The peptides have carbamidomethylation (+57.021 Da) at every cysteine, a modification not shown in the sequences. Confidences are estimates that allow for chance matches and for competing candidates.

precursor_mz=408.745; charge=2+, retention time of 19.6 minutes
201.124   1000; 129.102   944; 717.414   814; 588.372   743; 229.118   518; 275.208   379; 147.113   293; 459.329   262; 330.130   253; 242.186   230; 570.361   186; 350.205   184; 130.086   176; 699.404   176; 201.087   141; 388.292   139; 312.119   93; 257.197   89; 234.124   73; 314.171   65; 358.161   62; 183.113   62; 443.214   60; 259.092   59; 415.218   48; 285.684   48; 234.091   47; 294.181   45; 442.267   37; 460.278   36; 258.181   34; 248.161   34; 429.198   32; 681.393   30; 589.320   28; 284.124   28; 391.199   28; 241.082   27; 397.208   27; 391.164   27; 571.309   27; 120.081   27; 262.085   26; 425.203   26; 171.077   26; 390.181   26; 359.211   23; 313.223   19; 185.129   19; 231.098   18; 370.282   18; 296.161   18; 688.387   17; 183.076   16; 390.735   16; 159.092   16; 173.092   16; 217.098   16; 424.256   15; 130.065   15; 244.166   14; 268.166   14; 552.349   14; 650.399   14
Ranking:
- VEEALKK (likely)
Interpreted peaks:
- y1-H2O, 129.102
- y1-NH3, 130.086
- y1, 147.113
- internal-EA-CO, 173.092
- internal-EA-H2O, 183.076
- internal-AL, 185.129
- internal-EA, 201.087
- a2, 201.124
- b2, 229.118
- internal-EE-CO, 231.098
- internal-EE-H2O, 241.082
- internal-LK, 242.186
- y2-H2O, 257.197
- y2-NH3, 258.181
- internal-EE, 259.092
- y2, 275.208
- y5-H2O^2, 285.684
- internal-EAL-H2O, 296.161
- internal-EEA-H2O, 312.119
- internal-ALK, 313.223
- internal-EAL, 314.171
- internal-EEA, 330.130
- y6-H2O^2, 350.205
- b3, 358.161
- y6^2, 359.211
- y3-H2O, 370.282
- y3, 388.292
- b4, 429.198
- internal-EALK, 442.267
- internal-EEAL, 443.214
- y4, 459.329
- y5-H2O, 570.361
- y5, 588.372
- y6-H2O, 699.404
- y6, 717.414

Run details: Protein cleavage by trypsin. The spectra were recorded on Q Exactive.